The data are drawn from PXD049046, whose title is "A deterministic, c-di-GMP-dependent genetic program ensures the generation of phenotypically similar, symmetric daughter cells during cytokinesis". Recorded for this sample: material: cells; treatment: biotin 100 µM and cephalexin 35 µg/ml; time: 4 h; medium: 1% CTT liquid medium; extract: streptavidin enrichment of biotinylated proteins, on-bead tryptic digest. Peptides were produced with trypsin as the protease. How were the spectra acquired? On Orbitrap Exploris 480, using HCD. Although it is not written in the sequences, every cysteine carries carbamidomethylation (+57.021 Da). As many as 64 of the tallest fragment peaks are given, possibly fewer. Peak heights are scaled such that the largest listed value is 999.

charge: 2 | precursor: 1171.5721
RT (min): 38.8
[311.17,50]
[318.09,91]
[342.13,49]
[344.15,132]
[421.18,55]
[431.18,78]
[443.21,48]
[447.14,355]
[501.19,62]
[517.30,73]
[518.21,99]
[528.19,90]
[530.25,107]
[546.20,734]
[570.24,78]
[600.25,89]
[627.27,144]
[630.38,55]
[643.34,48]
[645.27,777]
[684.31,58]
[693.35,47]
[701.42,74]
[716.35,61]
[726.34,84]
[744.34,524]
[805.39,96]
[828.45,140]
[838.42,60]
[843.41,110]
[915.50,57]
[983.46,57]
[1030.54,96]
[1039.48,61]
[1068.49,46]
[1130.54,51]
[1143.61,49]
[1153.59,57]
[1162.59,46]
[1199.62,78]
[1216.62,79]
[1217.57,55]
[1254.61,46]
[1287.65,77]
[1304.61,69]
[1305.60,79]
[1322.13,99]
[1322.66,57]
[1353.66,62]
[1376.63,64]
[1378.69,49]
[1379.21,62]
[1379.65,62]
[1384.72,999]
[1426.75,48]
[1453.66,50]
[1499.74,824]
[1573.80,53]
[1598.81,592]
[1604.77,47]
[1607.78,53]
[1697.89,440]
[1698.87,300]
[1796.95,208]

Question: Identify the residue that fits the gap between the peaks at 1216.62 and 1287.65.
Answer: For a gap of 71.03, the match is alanine (A), with residue mass 71.04.

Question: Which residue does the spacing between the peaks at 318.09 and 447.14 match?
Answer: The residue mass of glutamate (E) is 129.04, which matches the gap of 129.05.

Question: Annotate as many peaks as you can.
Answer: y5+ 517.30, y6+ 630.38, y7+ 701.42, y10+ 1030.54, y11+ 1216.62, y12+ 1287.65, y13+ 1384.72, y14+ 1499.74, y15+ 1598.81, y16+ 1697.89, y17+ 1796.95, b3+ 318.09, b4+ 447.14, b5+ 546.20, b6+ 645.27, b7+ 744.34, b8+ 843.41, b5-H2O+ 528.19, b6-H2O+ 627.27, b7-H2O+ 726.34, a5+ 518.21, internal DEV 344.15, internal SDEV 431.18

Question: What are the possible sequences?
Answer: DSDEVVVVDPAWDVDAIAEAVK
Confidence in the match: near certain, 99%

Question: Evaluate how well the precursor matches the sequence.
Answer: Compared with the calculated m/z (1171.5735), the error amounts to -1.2 ppm.